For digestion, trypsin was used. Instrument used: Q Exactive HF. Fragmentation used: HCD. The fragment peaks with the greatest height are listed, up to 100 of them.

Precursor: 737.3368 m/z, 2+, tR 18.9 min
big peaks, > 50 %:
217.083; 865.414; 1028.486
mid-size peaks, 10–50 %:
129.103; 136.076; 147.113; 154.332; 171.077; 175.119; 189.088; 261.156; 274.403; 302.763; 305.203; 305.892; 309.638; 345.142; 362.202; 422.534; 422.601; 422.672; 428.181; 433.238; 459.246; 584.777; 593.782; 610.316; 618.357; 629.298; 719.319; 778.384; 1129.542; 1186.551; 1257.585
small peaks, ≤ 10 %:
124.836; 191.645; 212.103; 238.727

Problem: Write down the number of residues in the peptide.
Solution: 13 residues in total.

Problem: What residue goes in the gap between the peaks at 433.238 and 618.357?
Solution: They sit 185.119 apart, and that matches lysine (K) with carbamidomethylation (residue mass 185.116).

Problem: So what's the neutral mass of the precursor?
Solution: 1472.659 Da [(m/z − 1.00728) × 2].

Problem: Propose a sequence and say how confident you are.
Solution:
1. TDAGTYSC(+57.02)K(+57.02)ATNK, probability 0.90

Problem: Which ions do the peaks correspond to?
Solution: [(147.113, "y1"), (261.156, "y2"), (362.202, "y3"), (433.238, "y4"), (618.357, "y5"), (778.384, "y6"), (865.414, "y7"), (1028.486, "y8"), (1129.542, "y9"), (1186.551, "y10"), (593.782, "y10++"), (1257.585, "y11"), (629.298, "y11++"), (217.083, "b2"), (345.142, "b4"), (129.103, "y1-H2O"), (584.777, "y10-H2O++"), (428.181, "b5-H2O"), (189.088, "a2"), (136.076, "immonium Y")]

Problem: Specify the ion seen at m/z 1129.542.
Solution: It is y9 at m/z 1129.542: the last 9 residues (TYSCKATNK), charge 1+.

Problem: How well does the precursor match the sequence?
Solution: The theoretical m/z is 737.3356, which gives an error of +1.7 ppm.

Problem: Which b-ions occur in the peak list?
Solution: b2 and b4.